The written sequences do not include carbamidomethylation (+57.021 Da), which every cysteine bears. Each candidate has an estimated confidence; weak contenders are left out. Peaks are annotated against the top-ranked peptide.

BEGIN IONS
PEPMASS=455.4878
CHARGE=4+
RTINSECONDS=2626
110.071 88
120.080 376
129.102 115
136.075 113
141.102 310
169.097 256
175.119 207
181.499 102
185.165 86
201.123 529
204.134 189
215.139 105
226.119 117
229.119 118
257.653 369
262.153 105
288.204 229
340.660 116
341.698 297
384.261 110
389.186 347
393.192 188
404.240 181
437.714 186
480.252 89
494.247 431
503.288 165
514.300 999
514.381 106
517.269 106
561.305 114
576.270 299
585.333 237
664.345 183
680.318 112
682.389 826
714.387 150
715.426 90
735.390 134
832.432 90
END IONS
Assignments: 175.119 y1+ +R, 262.153 y2+ +S, 393.192 y3+ +M, 494.247 y4+ +T, 664.345 y6+ +GL, 735.390 y7+ +A, 832.432 y8+ +P, 680.318 b6+, 340.660 b6++, 389.186 b7++ +P, 437.714 b8++ +P, 561.305 y11-H2O++, 226.119 b2-H2O+, 110.071 Imm-H
Ranked matches:
* KDHQGNPPLPAGLTMSR | firm
Modified residues: none | Calculated monoisotopic mass: 1817.9207 Da | Mass error: +0.8 ppm | Intensity explained: 27% | Backbone bonds with an ion: 10 of 16 | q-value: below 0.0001 | Protein's organism: Toxoplasma gondii | Precursor neutral mass: 1817.922 Da | Stretches of unproven order: K1-N6, G12-L13

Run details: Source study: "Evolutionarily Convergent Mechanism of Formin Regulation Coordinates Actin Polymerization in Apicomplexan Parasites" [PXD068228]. The specimen is from Toxoplasma gondii ME49. Sample conditions: strain: ME49; extract: in-gel tryptic digest. The digest was prepared with trypsin. Recorded on Orbitrap Eclipse.